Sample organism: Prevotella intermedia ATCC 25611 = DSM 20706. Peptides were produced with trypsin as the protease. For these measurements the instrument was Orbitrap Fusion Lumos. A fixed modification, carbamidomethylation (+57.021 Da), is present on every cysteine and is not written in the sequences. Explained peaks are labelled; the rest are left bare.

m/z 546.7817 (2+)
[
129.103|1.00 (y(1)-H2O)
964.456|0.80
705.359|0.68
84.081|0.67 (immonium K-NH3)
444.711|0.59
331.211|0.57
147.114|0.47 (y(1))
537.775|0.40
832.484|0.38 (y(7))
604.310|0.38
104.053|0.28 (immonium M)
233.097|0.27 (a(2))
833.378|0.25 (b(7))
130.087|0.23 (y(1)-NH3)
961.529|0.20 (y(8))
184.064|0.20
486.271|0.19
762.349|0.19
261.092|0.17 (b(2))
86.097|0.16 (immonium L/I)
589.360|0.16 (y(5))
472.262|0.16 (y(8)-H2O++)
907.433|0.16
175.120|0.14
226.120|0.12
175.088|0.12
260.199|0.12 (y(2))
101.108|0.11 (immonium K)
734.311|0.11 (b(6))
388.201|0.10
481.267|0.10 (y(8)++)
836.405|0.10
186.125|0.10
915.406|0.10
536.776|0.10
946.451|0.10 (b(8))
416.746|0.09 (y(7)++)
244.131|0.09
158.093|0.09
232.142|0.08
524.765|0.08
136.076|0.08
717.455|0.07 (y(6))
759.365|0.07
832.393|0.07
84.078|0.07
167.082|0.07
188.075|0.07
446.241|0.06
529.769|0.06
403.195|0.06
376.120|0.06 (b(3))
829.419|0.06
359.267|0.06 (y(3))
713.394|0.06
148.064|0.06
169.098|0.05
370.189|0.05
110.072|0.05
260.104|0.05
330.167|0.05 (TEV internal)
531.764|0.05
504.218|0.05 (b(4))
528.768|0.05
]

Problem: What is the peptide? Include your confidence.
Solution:
- MEDKTEVIK: 0.99

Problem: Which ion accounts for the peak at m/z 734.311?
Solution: The identity of the m/z 734.311 peak is b(6): the first 6 residues (MEDKTE), charge 1+.